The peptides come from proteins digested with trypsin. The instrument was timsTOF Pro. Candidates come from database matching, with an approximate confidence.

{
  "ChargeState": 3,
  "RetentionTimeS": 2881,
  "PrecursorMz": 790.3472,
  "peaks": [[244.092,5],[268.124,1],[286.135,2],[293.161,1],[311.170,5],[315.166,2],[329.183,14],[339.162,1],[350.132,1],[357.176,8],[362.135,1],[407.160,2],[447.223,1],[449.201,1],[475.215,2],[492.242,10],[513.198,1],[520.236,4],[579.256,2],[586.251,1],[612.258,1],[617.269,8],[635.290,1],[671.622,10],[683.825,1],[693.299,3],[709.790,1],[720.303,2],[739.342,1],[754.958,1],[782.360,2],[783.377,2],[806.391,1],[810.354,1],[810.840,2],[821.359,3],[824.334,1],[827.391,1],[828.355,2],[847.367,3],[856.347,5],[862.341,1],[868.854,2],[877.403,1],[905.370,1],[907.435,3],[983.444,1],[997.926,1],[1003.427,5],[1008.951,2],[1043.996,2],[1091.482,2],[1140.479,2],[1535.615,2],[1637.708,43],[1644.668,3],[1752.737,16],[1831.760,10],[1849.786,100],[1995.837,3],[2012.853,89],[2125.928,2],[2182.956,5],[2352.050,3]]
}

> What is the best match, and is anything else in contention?
ADGIYPDPTNANHFYNC[Carbamidomethyl]SQGK
Confidence: near certain, 99%

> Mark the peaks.
244.092: b3
315.166: y3-NH3
329.183: a4
339.162: b4-H2O
357.176: b4
449.201: internal DGIY
492.242: a5
520.236: b5
579.256: y5
635.290: internal PTNANH
693.299: y6
720.303: y12^2
810.354: y14-H2O^2
810.840: y14-NH3^2
997.926: y17-H2O^2
1003.427: y8
1140.479: y9
1637.708: y14
1752.737: y15
1849.786: y16
1995.837: y17-NH3
2012.853: y17
2125.928: y18
2182.956: y19